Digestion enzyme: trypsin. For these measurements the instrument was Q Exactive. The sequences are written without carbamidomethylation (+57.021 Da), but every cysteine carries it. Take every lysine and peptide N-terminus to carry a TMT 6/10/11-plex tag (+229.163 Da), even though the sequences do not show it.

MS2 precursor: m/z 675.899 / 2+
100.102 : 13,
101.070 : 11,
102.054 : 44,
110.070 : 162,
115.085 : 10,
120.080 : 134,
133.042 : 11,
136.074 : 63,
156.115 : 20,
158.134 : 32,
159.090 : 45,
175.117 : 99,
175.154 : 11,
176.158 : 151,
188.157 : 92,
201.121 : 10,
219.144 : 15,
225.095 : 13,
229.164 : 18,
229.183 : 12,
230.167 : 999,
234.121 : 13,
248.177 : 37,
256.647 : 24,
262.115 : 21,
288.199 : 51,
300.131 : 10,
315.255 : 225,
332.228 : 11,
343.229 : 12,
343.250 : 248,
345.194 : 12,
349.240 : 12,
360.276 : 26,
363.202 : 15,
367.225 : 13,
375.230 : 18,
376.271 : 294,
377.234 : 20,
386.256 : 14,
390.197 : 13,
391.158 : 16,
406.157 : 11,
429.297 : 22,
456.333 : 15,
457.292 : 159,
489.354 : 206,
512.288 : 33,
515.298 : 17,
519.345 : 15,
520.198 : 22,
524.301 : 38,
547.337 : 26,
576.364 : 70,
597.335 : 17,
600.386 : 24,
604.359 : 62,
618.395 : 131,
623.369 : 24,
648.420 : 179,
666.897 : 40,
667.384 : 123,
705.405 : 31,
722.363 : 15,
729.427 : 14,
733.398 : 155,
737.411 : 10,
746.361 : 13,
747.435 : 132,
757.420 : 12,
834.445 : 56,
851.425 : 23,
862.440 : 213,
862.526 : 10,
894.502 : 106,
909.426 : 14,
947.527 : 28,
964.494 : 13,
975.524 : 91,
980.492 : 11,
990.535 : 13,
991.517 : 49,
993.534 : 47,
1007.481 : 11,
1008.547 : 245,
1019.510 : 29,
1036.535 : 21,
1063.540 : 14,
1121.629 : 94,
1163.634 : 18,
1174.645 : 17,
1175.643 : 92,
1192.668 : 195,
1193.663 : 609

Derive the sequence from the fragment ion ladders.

Charge 2+ and m/z 675.899 put the neutral mass of the precursor at 1349.783 Da.

y ions in order from the C-terminus, measured from water plus a proton (19.018):
y1 376.271: +357.253 = K(+229.16)
y2 489.354: +113.083 = L/I
y3 618.395: +129.041 = E
y4 747.435: +129.040 = E
y5 894.502: +147.067 = F
y6 1008.547: +114.045 = N
Spacing between the final y ion and MH+: 342.24 = L/I with the terminal +229.16

b series, read from the N-terminus, beginning at a proton (1.007):
b1 343.250: +342.243 = L/I with the terminal +229.16
b2 457.292: +114.042 = N
b3 604.359: +147.067 = F
b4 733.398: +129.039 = E
b5 862.440: +129.042 = E
b6 975.524: +113.084 = L/I
Step from the final b ion to the whole peptide (MH+ - H2O): 357.26 = K(+229.16)

Calculated mass 1349.796 Da; matched peptide INFEELK. The mass differences alone cannot distinguish L from I.

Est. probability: 99%
Matched peaks:
- intact tag, 230.17
- y1, 376.27
- b1, 343.25
- y6, 1008.55
- a1, 315.26
- b5, 862.44
- y2, 489.35
- b2, 457.29
- b4, 733.40
- F immonium, 120.08
- y4, 747.44
- y3, 618.40
- parent-NH3++, 667.38
- y5, 894.50
- b6, 975.52
- a3, 576.36
- b3, 604.36
- a5, 834.45
- y6-NH3, 991.52
- E immonium, 102.05
- parent-H2O++, 666.90
- a4, 705.41
- a6, 947.53
- y3-H2O, 600.39
- a2, 429.30
- internal NFEE, 520.20
- internal NF, 262.12
- internal NFE, 391.16
- y4-H2O, 729.43
- internal NF-CO, 234.12
- y6-H2O, 990.54
- internal FEE, 406.16